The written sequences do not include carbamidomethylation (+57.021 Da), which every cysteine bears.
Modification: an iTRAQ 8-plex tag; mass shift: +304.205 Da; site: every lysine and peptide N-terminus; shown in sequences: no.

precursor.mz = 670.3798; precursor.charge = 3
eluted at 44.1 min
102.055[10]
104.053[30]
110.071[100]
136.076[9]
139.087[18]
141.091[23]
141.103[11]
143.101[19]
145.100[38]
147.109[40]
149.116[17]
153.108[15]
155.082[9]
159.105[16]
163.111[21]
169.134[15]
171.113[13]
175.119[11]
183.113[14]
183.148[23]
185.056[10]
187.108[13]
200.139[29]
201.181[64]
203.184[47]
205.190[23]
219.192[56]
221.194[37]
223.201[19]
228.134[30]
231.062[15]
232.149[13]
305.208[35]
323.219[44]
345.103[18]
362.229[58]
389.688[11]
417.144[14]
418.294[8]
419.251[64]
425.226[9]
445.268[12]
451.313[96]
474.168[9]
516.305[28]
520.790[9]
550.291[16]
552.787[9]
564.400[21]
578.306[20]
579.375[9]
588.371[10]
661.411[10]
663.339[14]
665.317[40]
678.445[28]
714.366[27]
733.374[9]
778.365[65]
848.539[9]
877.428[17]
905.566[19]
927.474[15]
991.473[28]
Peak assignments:
| m/z | ion |
|---|---|
| 451.31 | y1 |
| 564.40 | y2 |
| 678.45 | y3 |
| 848.54 | y5 |
| 905.57 | y6 |
| 362.23 | b1 |
| 516.31 | b3 |
| 663.34 | b4 |
| 778.37 | b5 |
| 877.43 | b6 |
| 991.47 | b7 |
| 661.41 | y3-17 |
| 714.37 | b5-64 |
| 927.47 | b7-64 |
| 228.13 | int LGG |
| 417.14 | int PGM(ox)D |
| 104.05 | imm(M) |
| 305.21 | intact tag |
Top hit: GPGM(ox)DVNLGGLNLK
Reliability: confident
Chemical formula: C73[13C]14H149N23[15N]2O26S
Theoretical neutral mass: 2008.1237 Da
Mass error: -3.0 ppm
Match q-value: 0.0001

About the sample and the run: The analysed material came from Capra hircus. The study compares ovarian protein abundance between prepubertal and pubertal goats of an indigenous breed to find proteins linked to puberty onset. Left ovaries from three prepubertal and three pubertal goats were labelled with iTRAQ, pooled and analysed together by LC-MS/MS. Recorded for this sample: strain: Anhui white goat; material: ovary; itraq mix: prepubertal and pubertal ovaries. Protease for the digest: trypsin. Instrument used: Q Exactive HF.